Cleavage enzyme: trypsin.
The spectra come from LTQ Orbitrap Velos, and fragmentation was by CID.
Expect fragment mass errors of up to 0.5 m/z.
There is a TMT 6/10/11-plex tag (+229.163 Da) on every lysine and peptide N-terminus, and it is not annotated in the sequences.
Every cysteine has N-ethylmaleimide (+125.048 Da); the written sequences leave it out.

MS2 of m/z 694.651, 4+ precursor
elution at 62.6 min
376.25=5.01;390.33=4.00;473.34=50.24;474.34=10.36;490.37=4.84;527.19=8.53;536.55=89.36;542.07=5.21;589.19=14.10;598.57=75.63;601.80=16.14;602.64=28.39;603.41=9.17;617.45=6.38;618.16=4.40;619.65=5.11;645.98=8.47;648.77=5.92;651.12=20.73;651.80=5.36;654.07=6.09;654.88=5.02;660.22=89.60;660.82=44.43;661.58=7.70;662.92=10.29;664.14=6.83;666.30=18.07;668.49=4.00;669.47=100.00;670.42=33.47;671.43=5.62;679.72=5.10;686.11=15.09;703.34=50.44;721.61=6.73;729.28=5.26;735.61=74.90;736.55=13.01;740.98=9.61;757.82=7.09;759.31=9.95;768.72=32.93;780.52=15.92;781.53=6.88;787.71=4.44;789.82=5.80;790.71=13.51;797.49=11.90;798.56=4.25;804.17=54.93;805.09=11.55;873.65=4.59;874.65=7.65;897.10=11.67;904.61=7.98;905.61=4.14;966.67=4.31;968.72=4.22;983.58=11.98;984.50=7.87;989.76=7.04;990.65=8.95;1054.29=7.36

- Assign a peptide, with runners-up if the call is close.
  KQENLMPAVHWWQPVPK
Assignment confidence: 99%

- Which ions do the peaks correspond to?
  376.25 -> y1; 473.34 -> y2; 669.47 -> y4; 797.49 -> y5; 983.58 -> y6; 654.07 -> y8^2; 787.71 -> y11^2; 601.80 -> b6^2; 686.11 -> b8^2; 804.17 -> b10^2; 897.10 -> b11^2; 598.57 -> b11^3; 1054.29 -> b13^2; 768.72 -> b15^3; 780.52 -> y5-17; 536.55 -> b5^2 or b10^3; 703.34 -> y9^2 or b13^3; 735.61 -> b9^2 or b14^3; 474.34 -> y2 13C; 670.42 -> y4 13C; 781.53 -> y5-17 13C; 798.56 -> y5 13C; 984.50 -> y6 13C

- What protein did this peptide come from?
  Inactive C-alpha-formylglycine-generating enzyme 2 (Sumf2, Q8BPG6), residues 114 to 130.